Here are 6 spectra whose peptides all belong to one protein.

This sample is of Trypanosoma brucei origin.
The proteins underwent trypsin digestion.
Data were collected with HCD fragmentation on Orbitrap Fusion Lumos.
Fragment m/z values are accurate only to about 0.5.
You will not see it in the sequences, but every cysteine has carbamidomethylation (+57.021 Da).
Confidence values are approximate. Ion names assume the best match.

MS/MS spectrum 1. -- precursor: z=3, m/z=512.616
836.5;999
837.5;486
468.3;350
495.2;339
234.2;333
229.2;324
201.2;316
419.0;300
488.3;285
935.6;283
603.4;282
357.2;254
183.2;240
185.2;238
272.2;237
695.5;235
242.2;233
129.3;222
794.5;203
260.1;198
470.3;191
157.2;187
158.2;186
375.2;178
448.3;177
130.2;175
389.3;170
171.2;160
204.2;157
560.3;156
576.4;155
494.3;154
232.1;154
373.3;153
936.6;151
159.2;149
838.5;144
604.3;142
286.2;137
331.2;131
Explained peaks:
234.2 y2 +SK
448.3 y4 +VD
576.4 y5 +K
836.5 y7 +PY
419.0 y7^2+
935.6 y8 +V
468.3 y8^2+
560.3 y10^2+ +AI
229.2 b2 +LD
488.3 b5 +TSA
695.5 b13^2+
129.3 y1-H2O
331.2 y3-H2O
470.3 b5-H2O
201.2 a2
389.3 a4
837.5 y7 13C
936.6 y8 13C
Match: LDTSAIVPYKVDSK, probability 99%

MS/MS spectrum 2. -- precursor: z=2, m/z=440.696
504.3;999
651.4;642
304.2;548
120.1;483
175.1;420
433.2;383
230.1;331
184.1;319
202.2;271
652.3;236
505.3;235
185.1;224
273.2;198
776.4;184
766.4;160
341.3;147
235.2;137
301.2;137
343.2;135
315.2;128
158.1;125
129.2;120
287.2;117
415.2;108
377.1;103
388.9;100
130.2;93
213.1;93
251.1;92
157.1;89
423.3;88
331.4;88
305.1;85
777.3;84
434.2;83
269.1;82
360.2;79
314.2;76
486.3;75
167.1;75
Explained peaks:
175.1 y1 +R
304.2 y2 +E
433.2 y3 +E
504.3 y4 +A
651.4 y5 +F
766.4 y6 +D
230.1 b2 +ND
377.1 b3 +F
157.1 y1-H2O
158.1 y1-NH3
287.2 y2-NH3
415.2 y3-H2O
486.3 y4-H2O
213.1 b2-NH3
360.2 b3-NH3
202.2 a2
120.1 imm. F
434.2 y3 13C
505.3 y4 13C
652.3 y5 13C
Match: NDFAEER, probability 99%

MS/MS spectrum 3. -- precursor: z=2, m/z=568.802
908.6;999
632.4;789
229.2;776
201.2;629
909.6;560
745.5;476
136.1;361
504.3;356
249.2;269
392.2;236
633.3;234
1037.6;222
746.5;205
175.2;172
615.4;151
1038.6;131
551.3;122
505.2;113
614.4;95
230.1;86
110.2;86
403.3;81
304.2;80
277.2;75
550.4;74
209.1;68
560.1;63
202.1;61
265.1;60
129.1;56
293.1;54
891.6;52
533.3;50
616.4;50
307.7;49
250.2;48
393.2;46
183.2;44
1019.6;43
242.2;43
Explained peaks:
175.2 y1 +R
304.2 y2 +E
403.3 y3 +V
504.3 y4 +T
632.4 y5 +Q
745.5 y6 +I
908.6 y7 +Y
1037.6 y8 +E
229.2 b2 +VE
392.2 b3 +Y
614.4 y5-H2O
307.7 y5-H2O^2+
891.6 y7-NH3
1019.6 y8-H2O
201.2 a2
615.4 b5-H2O or y5-NH3
136.1 imm. Y
393.2 b3 13C
746.5 y6 13C
909.6 y7 13C
1038.6 y8 13C
Match: VEYIQTVER, probability 99%

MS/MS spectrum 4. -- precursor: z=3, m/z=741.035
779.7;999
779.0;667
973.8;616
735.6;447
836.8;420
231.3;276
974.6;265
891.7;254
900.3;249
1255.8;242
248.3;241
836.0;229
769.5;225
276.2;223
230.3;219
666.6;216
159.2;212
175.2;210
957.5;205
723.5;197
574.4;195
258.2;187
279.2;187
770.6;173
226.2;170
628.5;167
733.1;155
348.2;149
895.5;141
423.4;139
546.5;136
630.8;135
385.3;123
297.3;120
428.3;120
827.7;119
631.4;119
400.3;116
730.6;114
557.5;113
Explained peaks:
175.2 y1 +R
574.4 y4 +RNE
630.8 y10^2+
666.6 y11^2+ +A
730.6 y12^2+ +Q
779.0 y13^2+ +P
836.0 y14^2+ +N
900.3 y15^2+ +Q
973.8 y16^2+ +F
276.2 b2 +QF
423.4 b3 +F
400.3 y3-H2O
769.5 y6-NH3
258.2 b2-H2O
248.3 a2
557.5 y9^2+ or y4-NH3
Match: QFFQNPQAFEVVPDRNER, probability 99%

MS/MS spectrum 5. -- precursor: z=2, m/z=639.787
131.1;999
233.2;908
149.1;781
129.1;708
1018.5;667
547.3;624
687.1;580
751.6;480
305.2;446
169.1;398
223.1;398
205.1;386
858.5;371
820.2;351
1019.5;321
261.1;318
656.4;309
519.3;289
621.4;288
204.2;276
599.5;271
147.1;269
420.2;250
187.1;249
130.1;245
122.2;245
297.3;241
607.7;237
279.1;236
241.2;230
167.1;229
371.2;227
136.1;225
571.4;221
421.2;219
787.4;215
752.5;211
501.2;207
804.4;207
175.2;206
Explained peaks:
147.1 y1 +K
204.2 y2 +G
305.2 y3 +T
420.2 y4 +D
519.3 y5 +V
656.4 y6 +H
787.4 y7 +M
858.5 y8 +A
1018.5 y9 +C
261.1 b2 +M(ox)L
421.2 b3 +C
129.1 y1-H2O
187.1 y2-NH3
233.2 a2
1019.5 y9 13C
Match: M(ox)LCAMHVDTGK, probability 99%

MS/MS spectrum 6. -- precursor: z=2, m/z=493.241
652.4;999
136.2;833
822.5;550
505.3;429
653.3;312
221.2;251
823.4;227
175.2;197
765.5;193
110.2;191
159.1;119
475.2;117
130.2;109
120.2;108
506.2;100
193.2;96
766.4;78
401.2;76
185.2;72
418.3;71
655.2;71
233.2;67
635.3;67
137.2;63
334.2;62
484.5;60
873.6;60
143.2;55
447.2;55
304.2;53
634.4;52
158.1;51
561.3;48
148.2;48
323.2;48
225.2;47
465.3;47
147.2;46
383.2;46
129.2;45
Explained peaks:
175.2 y1 +R
304.2 y2 +E
418.3 y3 +N
505.3 y4 +S
652.4 y5 +F
765.5 y6 +I
383.2 y6^2+
822.5 y7 +G
221.2 b2 +YG
334.2 b3 +I
158.1 y1-NH3
401.2 y3-NH3
634.4 y5-H2O
635.3 y5-NH3
193.2 a2
120.2 imm. F
506.2 y4 13C
653.3 y5 13C
766.4 y6 13C
823.4 y7 13C
Match: YGIFSNER, probability 99%

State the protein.
Uncharacterized protein (Tb08.5H5.480, Q57UJ2).